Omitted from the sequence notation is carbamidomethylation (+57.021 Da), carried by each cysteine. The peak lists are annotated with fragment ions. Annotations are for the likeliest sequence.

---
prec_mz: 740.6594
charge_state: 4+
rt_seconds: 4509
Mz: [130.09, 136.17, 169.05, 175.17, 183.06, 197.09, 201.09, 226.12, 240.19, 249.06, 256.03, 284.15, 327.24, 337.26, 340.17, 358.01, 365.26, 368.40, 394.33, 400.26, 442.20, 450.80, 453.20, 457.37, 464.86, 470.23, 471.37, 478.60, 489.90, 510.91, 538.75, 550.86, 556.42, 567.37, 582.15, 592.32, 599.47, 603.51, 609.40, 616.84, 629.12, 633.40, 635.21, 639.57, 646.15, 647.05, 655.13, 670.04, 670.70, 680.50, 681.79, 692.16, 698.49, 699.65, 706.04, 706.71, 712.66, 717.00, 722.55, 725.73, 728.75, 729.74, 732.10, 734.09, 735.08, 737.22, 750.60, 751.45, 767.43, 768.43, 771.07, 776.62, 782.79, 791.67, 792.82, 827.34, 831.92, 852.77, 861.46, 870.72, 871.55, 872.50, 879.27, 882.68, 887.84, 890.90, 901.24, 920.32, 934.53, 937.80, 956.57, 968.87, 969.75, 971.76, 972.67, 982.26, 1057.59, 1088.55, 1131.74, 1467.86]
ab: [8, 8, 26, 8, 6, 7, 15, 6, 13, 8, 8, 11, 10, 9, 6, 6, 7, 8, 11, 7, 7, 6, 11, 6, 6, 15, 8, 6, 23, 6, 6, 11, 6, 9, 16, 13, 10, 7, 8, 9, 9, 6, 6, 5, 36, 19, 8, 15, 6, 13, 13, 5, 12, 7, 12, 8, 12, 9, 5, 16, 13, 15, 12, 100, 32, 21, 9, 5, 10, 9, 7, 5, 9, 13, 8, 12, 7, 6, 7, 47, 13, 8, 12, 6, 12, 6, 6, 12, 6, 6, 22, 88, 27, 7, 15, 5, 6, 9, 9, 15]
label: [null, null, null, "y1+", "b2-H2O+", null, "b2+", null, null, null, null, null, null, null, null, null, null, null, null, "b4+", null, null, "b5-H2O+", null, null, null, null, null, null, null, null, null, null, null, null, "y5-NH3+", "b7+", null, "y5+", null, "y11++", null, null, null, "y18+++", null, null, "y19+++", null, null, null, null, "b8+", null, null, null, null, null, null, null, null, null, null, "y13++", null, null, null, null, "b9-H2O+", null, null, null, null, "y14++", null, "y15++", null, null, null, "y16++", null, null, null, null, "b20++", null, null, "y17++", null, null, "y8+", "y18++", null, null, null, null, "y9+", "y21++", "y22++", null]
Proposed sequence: SLQAAGAVSPAAPVSADPLAQTPLHALHLR (very high, 99%)
Mods: none | Formula: C131H215N39O39 | Explained intensity: 40% | From protein: aminomethyltransferase (Mchl_0814, B7L0L0) | Residues: 2-31 | Organism: Methylorubrum extorquens | Measured neutral mass: 2958.608 Da | Stretches of unproven order: S1-L2, Q3-A4, A5-A7, P10-A11, P18-L19, P23-H25, A26-L29

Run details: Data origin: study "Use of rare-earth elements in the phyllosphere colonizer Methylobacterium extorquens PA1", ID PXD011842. Source species: Methylorubrum extorquens PA1. Recorded for this sample: strain: PA1; material: bacterial cells; setting: in planta (Arabidopsis thaliana phyllosphere). The sample was digested using trypsin. The instrument was Orbitrap Fusion, and the fragmentation method was HCD. Fragment m/z values are accurate only to about 0.5.